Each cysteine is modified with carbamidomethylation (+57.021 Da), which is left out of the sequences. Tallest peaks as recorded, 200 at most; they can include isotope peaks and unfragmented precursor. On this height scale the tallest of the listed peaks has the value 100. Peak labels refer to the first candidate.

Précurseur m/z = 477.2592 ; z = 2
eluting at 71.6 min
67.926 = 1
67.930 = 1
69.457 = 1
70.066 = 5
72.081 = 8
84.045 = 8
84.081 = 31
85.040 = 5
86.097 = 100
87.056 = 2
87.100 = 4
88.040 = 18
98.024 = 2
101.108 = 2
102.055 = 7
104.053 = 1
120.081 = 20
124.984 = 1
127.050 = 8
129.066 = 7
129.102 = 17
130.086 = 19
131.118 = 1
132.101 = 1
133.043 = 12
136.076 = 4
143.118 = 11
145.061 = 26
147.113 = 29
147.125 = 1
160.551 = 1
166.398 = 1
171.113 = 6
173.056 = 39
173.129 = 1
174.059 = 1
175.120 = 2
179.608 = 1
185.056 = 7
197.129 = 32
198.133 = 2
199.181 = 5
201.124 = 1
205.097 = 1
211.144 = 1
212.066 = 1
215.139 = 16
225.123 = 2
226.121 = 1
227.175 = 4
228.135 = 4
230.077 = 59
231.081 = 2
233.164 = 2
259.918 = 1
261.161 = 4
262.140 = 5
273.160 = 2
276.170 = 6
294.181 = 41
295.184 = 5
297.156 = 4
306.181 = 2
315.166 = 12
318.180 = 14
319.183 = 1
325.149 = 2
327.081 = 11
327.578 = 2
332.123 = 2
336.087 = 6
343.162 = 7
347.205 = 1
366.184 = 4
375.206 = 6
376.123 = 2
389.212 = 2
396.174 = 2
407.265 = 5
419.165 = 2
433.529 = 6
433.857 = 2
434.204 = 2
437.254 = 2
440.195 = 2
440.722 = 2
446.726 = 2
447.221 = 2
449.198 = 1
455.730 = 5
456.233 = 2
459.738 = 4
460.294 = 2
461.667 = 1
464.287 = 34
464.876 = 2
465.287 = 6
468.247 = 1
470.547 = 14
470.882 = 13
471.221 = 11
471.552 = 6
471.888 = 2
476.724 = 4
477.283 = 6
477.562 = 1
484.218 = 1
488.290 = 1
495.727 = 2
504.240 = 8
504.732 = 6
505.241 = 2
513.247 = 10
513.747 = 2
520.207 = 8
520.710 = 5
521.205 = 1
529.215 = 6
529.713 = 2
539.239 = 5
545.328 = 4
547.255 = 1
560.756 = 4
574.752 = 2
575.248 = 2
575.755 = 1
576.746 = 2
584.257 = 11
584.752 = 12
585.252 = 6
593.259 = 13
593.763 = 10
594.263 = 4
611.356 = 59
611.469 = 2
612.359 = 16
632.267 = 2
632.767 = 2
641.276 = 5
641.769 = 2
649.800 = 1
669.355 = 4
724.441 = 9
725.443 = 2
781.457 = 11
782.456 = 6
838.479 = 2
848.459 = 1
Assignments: 147.113 y1 +K, 294.181 y2 +F, 407.265 y3 +I, 464.287 y4 +G, 611.356 y5 +F, 306.181 y5++, 724.441 y6 +L, 781.457 y7 +G, 838.479 y8 +G, 173.056 b2 +DG, 230.077 b3 +G, 343.162 b4 +L, 547.255 b6 +FG, 129.102 y1-H2O, 130.086 y1-NH3, 276.170 y2-H2O, 212.066 b3-H2O, 325.149 b4-H2O, 88.040 a1, 145.061 a2, 315.166 a4, 143.118 GL-CO internal, 171.113 GL internal, 205.097 FG internal, 228.135 GGL internal, 233.164 LF-CO internal, 261.161 LF internal, 318.180 GLF internal, 375.206 GGLF internal, 84.081 K-NH3 immonium, 86.097 L/I immonium, 101.108 K immonium, 120.081 F immonium, 87.100 L/I immonium isotope, 174.059 b2 isotope, 231.081 b3 isotope, 295.184 y2 isotope, 319.183 GLF internal isotope, 465.287 y4 isotope, 612.359 y5 isotope, 725.443 y6 isotope, 782.456 y7 isotope
Candidate: DGGLFGIFK (prob. 0.99)
Calculated mass: 952.5018 Da
Bond coverage: 8 of 8
Protein: Ankyrin-2 (PSYICH_LOCUS9290, A0A9P0CU19)
Species: Psylliodes chrysocephalus

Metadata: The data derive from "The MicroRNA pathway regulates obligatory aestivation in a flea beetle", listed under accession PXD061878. Sample: Psylliodes chrysocephalus. The protease here was trypsin. The mass spectrometer used was Q Exactive, with HCD as the fragmentation method.